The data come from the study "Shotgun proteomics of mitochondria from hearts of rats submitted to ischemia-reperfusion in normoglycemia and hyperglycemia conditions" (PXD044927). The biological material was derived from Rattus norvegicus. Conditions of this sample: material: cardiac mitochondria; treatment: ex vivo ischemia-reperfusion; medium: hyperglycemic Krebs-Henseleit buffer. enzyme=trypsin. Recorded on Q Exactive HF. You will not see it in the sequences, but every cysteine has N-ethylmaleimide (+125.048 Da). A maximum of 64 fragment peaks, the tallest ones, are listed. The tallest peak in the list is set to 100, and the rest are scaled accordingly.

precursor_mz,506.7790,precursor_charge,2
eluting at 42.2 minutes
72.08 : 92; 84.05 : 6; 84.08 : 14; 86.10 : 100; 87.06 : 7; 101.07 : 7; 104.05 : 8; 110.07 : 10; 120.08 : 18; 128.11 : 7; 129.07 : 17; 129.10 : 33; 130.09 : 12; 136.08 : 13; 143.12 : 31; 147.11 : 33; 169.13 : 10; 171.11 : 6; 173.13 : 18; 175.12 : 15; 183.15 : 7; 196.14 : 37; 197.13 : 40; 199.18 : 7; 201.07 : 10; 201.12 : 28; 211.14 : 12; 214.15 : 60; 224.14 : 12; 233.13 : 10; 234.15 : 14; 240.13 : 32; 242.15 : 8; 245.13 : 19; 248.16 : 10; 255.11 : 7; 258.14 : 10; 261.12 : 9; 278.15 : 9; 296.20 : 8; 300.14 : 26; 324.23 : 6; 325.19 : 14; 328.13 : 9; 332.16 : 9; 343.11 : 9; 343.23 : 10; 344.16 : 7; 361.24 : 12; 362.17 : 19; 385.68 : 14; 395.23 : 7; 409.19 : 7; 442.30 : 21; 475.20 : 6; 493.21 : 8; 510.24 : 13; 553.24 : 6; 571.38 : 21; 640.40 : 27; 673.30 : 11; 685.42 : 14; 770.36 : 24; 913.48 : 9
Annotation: 147.11 [y1] | 248.16 [y2] | 361.24 [y3] | 571.38 [y5] | 685.42 [y6] | 913.48 [y7] | 328.13 [b2] | 129.10 [y1-H2O] | 130.09 [y1-NH3] | 343.23 [y3-H2O] | 300.14 [a2] | 324.23 [internal PII] | 325.19 [internal NPI] | 553.24 [internal CNPI] | 72.08 [imm. V] | 84.08 [imm. K-NH3] | 86.10 [imm. L/I] | 87.06 [imm. N]
Proposed peptide: VCNPIITK, 0.99
Elemental formula: C45H77N11O13S
Monoisotopic mass: 1011.5423 Da
Precursor mass error: +1.1 ppm
Share of listed intensity explained: 38%
Backbone bonds with an ion: 6 of 7
Probable co-eluting peptide: QIPYTMMK/2 at m/z 506.25, with 242.15 [b2] | 278.15 [y2] | 409.19 [y3] | 510.24 [y4] | 673.30 [y5] | 770.36 [y6]